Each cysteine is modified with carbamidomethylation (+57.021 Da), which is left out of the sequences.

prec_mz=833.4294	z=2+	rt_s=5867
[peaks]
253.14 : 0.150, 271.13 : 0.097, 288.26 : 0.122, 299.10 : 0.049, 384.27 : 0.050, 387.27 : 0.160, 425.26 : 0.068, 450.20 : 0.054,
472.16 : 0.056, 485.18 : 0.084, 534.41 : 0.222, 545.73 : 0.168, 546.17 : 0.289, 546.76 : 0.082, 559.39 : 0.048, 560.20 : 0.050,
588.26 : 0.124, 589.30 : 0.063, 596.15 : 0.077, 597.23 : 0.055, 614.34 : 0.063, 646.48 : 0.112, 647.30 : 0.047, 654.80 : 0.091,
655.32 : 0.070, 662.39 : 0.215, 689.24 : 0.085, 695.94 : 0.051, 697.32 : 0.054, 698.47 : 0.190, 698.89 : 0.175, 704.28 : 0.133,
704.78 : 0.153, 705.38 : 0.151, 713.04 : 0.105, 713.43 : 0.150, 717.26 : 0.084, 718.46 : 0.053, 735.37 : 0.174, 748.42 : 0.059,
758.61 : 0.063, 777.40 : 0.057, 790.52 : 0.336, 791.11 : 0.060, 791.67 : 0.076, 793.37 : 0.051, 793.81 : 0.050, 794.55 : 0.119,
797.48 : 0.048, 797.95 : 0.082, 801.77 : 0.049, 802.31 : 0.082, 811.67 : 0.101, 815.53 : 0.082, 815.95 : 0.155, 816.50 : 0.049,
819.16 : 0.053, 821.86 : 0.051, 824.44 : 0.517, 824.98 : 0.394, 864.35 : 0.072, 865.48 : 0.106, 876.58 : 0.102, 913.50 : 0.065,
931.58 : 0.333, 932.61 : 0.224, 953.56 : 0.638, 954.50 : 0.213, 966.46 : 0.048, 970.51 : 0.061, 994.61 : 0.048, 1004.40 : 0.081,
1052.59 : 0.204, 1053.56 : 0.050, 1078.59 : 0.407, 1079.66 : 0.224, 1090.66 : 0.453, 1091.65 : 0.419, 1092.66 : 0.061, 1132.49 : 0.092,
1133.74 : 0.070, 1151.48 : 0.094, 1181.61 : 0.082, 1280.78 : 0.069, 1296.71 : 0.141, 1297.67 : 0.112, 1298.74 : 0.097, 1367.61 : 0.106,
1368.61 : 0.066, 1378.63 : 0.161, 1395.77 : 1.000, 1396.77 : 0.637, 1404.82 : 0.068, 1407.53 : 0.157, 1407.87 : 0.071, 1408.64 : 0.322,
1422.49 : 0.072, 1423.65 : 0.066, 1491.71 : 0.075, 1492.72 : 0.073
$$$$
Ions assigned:
y(2) +LR	288.26
y(3) +V	387.27
y(4) +F	534.41
y(5) +Q	662.39
y(6) +Q	790.52
y(7) +Y	953.56
y(8) +V	1052.59
y(9) +E	1181.61
y(10) +D	1296.71
y(11) +A	1367.61
y(12)²⁺ +Q	748.42
b(3) +LGQ	299.10
b(5) +AD	485.18
b(6) +E	614.34
b(7) +V	713.43
b(9) +YQ	1004.40
b(10) +Q	1132.49
b(12) +FV	1378.63
b(13) +L	1491.71
a(3) or y(2)-NH3	271.13
parent-H2O²⁺	824.44
y(7) iso1	954.50
y(8) iso1	1053.56
y(10) iso1	1297.67
y(11) iso1	1368.61
b(13) iso1	1492.72
Likeliest peptide: LGQADEVYQQFVLR, 99%
Mods: none; Precursor error: -4.8 ppm; Explained intensity: 29%; Backbone bonds with an ion: 12 of 13; Neutral mass: 1664.844 Da; Order taken from the database: L1-G2

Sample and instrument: In terms of species, the sample is from Prymnesium parvum. Recorded for this sample: strain: 12B1; material: lyophilized cell pellet; extract: tryptic peptides (urea/SDS lysate). Enzymatic digestion was performed using trypsin. Peptides were fragmented with CID and the spectra were recorded on Orbitrap Fusion. The fragment scans are low resolution (about ±0.5 m/z).